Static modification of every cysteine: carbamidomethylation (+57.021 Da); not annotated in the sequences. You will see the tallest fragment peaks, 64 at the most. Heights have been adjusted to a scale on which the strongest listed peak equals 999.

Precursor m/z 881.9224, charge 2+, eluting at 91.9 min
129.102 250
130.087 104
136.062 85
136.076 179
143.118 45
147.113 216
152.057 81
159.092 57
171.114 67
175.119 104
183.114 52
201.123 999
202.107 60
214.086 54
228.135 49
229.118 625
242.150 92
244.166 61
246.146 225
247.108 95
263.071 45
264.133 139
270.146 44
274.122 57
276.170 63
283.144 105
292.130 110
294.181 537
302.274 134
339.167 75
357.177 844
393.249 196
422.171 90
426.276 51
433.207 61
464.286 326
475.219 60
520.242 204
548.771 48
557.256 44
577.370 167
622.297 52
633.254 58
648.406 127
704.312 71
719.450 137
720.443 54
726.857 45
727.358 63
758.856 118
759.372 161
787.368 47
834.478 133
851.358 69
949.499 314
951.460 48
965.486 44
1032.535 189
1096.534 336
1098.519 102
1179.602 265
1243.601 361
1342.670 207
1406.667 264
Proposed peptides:
#1 DLQYFM[Oxidation]DDAALAVFK, 99%
Formula: C81H119N17O25S
Precursor mass error: +1.1 ppm
Matched intensity: 77%
Cleavages seen: 13 of 14
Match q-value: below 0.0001
Order not shown by the fragments: D1-L2
Assigned peaks: 129.102 [y1-H2O], 130.087 [y1-NH3], 136.076 [Y immonium], 143.118 [internal AV-CO], 147.113 [y1], 171.114 [internal AV], 201.123 [a2], 229.118 [b2], 242.150 [internal LQ], 263.071 [internal M[Oxidation]D], 264.133 [internal QY-CO], 276.170 [y2-H2O], 292.130 [internal QY], 294.181 [y2], 339.167 [b3-H2O], 357.177 [b3], 393.249 [y3], 464.286 [y4], 520.242 [b4], 548.771 [y10^2], 577.370 [y5], 648.406 [y6], 719.450 [y7], 758.856 [y13-H2O^2], 834.478 [y8], 949.499 [y9], 1032.535 [y10-CH4SO], 1096.534 [y10], 1179.602 [y11-CH4SO], 1243.601 [y11], 1342.670 [y12-CH4SO], 1406.667 [y12]

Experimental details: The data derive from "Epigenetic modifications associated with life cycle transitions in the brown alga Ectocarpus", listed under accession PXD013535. In terms of species, the sample is from Ectocarpus siliculosus. Conditions of this sample: strain: Ec32; material: histones from isolated nuclei; extract: acid-extracted histones, SDS-PAGE gel band, protease digest. The peptides result from digestion with trypsin. Peptides were fragmented with HCD and the spectra were recorded on Q Exactive HF-X.